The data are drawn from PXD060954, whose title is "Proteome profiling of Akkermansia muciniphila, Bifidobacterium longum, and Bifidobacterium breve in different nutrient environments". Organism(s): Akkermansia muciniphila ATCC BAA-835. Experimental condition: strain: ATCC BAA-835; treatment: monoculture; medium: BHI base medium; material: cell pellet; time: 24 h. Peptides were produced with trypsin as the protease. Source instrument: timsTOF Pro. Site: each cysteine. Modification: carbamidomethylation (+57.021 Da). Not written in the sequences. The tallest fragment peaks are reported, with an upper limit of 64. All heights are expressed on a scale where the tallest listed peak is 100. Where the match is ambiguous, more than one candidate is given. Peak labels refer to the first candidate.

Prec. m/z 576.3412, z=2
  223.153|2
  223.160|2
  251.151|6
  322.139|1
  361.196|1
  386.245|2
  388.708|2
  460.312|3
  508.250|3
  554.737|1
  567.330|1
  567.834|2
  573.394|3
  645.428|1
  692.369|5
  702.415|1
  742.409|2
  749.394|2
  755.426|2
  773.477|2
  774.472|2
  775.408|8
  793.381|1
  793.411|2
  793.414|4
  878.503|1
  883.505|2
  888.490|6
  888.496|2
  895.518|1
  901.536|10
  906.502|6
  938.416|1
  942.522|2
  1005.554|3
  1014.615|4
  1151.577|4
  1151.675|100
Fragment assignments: precursor+ = 1151.675, y8+ = 901.536, b7-H2O+ = 775.408, b8+ = 906.502, b2+ = 251.151, b6+ = 692.369, b7+ = 793.414, y9+ = 1014.615, b9+ = 1005.554, y4+ = 460.312, y5+ = 573.394, b4+ = 508.250, a2+ = 223.153, b8-H2O+ = 888.496, y7+ = 773.477, precursor-NH3++ = 567.834, a8+ = 878.503, precursor-H2O++ = 567.330, b3-H2O+ = 361.196
Best hit: HLQEALTLVK [0.99]
Molecular formula: C52H90N14O15 | Backbone bonds with an ion: 9 of 9 | Source protein: Uncharacterized protein (Amuc_1945, B2UNP2) | Position in protein: 351-360 | Protein's organism: Akkermansia muciniphila | Measured neutral mass: 1150.668 Da | Order not shown by the fragments: none